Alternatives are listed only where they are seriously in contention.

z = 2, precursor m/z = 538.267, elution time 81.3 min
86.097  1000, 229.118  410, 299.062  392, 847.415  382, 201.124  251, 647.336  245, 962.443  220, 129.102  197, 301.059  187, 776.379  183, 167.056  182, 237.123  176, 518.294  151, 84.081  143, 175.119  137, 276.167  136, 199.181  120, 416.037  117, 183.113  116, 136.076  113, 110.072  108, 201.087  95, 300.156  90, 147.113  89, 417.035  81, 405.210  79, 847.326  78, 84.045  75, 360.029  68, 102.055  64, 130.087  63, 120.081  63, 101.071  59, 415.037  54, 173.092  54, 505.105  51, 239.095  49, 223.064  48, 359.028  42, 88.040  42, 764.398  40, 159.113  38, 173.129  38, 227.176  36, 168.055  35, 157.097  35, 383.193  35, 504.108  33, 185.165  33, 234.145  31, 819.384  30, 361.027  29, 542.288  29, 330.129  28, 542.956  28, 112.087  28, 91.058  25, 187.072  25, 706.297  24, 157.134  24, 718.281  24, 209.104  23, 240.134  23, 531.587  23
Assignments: y1 175.119 | y2 276.167 | y3 405.210 | y4 518.294 | y5 647.336 | y6 776.379 | y7 847.415 | y8 962.443 | b2 229.118 | b3 300.156 | a2 201.124 | int AE-CO 173.092 | int DA 187.072 | int AE 201.087 | int AEE 330.129 | E-H2O immonium 84.045 | L/I immonium 86.097 | D immonium 88.040 | E immonium 102.055 | R-NH3 immonium 112.087
Best candidate: LDAEELETR (very high)
Modifications: none
Elemental formula: C44H74N12O19
Share of listed intensity explained: 53%
Bonds covered: 8 of 8
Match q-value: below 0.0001
Species: Drosophila melanogaster
Precursor neutral mass: 1074.519 Da
Order taken from the database: none

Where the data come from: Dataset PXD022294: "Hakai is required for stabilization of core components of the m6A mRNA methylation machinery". Species sampled: Drosophila melanogaster. Sample conditions: strain: S2R+; material: cells; genotype: control knockdown (lacZ dsRNA). The proteins were cleaved with trypsin. The measurements used Q Exactive Plus as the mass spectrometer and HCD for fragmentation.